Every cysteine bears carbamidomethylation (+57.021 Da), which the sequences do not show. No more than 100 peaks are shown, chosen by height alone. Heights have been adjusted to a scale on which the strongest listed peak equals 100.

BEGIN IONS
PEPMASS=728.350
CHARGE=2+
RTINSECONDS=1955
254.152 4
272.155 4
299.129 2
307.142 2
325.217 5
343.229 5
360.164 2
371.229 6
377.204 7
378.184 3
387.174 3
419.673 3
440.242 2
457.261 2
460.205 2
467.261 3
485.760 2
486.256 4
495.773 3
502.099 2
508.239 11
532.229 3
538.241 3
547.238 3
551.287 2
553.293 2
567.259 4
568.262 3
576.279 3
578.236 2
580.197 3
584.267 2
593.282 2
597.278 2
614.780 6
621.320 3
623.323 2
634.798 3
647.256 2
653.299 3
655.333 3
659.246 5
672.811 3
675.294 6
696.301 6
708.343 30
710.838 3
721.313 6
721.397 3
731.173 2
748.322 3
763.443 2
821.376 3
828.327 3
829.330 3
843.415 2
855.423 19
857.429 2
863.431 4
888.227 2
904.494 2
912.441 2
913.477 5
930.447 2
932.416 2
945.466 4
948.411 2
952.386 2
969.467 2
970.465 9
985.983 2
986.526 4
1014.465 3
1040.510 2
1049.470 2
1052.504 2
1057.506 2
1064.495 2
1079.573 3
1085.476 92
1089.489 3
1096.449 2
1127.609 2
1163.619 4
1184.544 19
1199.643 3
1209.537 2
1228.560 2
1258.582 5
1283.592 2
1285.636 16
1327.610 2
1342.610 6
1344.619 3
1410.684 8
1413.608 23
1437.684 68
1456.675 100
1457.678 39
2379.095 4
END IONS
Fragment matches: b3-H2O 254.152 | b3 272.155 | b4 371.229 | y3 377.204 | b5 486.256 | y4 508.239 | y10-NH3^2+ 584.267 | y5 621.320 | y11-NH3^2+ 634.798 | y6 708.343 | y7 855.423 | b9-H2O 930.447 | y8 970.465 | y9 1085.476 | y10 1184.544 | y12 1342.610
Sequences that fit:
#1 LGTVDDFSLMETK (near certain, 99%)
PTMs: none
Theoretical neutral mass: 1454.6963 Da
Intensity explained: 32%
Cleavages seen: 9 of 12
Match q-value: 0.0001
From protein: CENP-V/GFA domain-containing protein (PDIGIT_LOCUS633, A0A9W4U1C4)
Organism: Periconia digitata
Measured neutral mass: 1454.685 Da
Order taken from the database: G2-T3, E11-K13

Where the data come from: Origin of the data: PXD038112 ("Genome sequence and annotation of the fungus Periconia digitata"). Species: Periconia digitata. The sample: strain: Y3 (CNCM I-4278); material: mycelium. The peptides result from digestion with trypsin. The experiment used timsTOF Pro as its mass spectrometer.